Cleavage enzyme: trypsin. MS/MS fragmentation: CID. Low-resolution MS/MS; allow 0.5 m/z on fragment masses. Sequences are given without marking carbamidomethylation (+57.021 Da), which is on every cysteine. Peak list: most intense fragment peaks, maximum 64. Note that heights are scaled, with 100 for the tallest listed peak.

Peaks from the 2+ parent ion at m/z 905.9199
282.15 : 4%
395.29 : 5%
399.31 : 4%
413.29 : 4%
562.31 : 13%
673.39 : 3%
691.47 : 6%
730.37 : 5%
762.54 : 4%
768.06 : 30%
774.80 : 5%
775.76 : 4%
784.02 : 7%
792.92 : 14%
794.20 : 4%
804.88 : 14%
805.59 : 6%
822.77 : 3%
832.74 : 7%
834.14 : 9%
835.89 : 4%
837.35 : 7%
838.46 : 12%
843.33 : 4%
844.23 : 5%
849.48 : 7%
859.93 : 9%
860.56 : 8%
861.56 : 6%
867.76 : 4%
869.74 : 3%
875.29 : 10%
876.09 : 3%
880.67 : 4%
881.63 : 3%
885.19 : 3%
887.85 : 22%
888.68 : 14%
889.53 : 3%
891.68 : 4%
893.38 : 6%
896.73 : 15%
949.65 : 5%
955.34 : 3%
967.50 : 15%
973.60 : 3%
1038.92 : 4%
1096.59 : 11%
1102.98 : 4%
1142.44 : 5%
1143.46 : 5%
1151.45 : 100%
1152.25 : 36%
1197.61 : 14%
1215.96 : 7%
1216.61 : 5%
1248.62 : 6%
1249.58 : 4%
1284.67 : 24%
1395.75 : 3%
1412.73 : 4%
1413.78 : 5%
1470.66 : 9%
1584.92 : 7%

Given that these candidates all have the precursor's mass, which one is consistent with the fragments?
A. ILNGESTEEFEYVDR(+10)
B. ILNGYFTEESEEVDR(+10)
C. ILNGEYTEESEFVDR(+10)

A
Match counts for b and y ions: 17 for A, 8 for B and 10 for C.

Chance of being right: 0.99
What each peak is:
y2-18 282.15
y3 399.31
y4 562.31
y5-18 673.39
y5 691.47
y13(2+) 792.92
y6 838.46
y14(2+) 849.48
p-18(2+) 896.73
y7 967.50
b9 973.60
y8 1096.59
y9 1197.61
b11 1249.58
y10 1284.67
b12 1412.73
y11 1413.78
y12 1470.66